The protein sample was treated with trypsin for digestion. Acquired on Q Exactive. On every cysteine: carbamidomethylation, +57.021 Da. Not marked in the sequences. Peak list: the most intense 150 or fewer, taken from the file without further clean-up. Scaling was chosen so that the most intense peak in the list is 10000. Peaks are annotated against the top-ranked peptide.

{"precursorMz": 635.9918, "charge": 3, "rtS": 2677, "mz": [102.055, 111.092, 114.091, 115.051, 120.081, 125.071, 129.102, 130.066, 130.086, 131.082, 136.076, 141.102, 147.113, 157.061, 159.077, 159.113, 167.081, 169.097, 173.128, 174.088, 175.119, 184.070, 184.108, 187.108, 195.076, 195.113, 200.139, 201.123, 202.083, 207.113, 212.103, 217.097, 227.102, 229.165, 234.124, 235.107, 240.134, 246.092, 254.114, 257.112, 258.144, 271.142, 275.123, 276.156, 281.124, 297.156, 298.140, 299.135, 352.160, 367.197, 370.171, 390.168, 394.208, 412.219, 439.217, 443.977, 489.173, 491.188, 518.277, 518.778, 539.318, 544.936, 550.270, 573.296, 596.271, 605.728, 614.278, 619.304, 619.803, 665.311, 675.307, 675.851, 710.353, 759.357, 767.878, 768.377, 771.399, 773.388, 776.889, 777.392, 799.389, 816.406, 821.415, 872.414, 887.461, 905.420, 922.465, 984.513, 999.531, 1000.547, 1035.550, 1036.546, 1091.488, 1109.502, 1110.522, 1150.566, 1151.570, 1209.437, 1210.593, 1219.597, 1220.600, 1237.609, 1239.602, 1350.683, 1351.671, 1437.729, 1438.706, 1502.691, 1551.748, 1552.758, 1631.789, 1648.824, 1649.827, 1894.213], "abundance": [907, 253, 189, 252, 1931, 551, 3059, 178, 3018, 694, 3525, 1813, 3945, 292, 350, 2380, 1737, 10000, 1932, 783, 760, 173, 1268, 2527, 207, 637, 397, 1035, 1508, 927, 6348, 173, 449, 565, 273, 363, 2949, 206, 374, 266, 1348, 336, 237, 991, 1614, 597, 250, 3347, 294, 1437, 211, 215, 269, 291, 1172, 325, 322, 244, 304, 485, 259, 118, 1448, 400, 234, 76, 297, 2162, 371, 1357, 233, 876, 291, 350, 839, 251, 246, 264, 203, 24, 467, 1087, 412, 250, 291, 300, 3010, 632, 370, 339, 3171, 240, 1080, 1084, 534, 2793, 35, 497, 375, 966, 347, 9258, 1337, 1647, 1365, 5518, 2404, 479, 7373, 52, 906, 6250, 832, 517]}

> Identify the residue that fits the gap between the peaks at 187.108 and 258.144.
The gap comes to 71.036. The residue that fits is alanine (A), residue mass 71.037.

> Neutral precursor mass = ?
Subtract 1.00728 from the m/z and multiply the result by 3: 1904.954 Da.

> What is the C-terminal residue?
Lysine (K)

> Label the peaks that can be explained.
mz,ion
147.113,y1
276.156,y2
439.217,y3
665.311,y5
821.415,y6
922.465,y7
1035.550,y8
518.277,y8²⁺
1150.566,y9
1237.609,y10
619.304,y10²⁺
1350.683,y11
675.851,y11²⁺
1437.729,y12
1551.748,y13
1648.824,y14
187.108,b2
258.144,b3
984.513,b10
129.102,y1-H2O
130.086,y1-NH3
130.066,y2-NH3²⁺
905.420,y7-NH3
1219.597,y10-H2O
710.353,y12-H2O²⁺
767.878,y13-NH3²⁺
1631.789,y14-NH3
816.406,y14-NH3²⁺
169.097,b2-H2O
240.134,b3-H2O
159.113,a2
131.082,internal-SA-CO
159.077,internal-SA
173.128,internal-SL-CO
174.088,internal-NS-CO
184.070,internal-NS-H2O
184.108,internal-PN-CO
201.123,internal-SL
202.083,internal-NS
212.103,internal-PN
227.102,internal-PE
281.124,internal-PNS-H2O
299.135,internal-PNS
370.171,internal-SAPN
390.168,internal-PEY
412.219,internal-PNSL
614.278,internal-PNSLSD
102.055,imm E
136.076,imm Y
619.803,y10²⁺ M+1
768.377,y13-NH3²⁺ M+1
1036.546,y8 M+1
1151.570,y9 M+1
1220.600,y10-H2O M+1
1552.758,y13 M+1
1649.827,y14 M+1

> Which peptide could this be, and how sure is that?
#1 VSAPNSLSDLTRPEYEK: near certain, 99%